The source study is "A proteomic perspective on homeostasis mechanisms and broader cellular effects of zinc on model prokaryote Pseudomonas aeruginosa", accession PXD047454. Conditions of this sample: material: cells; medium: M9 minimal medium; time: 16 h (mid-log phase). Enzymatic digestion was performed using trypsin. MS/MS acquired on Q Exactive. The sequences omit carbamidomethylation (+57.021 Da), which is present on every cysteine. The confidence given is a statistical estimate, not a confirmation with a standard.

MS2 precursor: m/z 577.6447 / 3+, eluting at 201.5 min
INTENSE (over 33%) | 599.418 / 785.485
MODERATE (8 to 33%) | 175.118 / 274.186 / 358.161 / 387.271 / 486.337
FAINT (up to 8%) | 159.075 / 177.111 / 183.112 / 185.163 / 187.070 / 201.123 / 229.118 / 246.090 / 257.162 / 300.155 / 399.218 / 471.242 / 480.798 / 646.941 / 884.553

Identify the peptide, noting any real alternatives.
1) LDEIMNMVGELVLVR [0.99]

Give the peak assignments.
y1	175.12
y2	274.19
y3	387.27
y4	486.34
y5	599.42
y7	785.49
y8	884.55
b2	229.12
b3	358.16
b4	471.24
y2-NH3	257.16
a2	201.12
internal GE-CO	159.08
internal GE	187.07
internal MN	246.09
internal GEL	300.16

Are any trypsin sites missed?
No missed sites.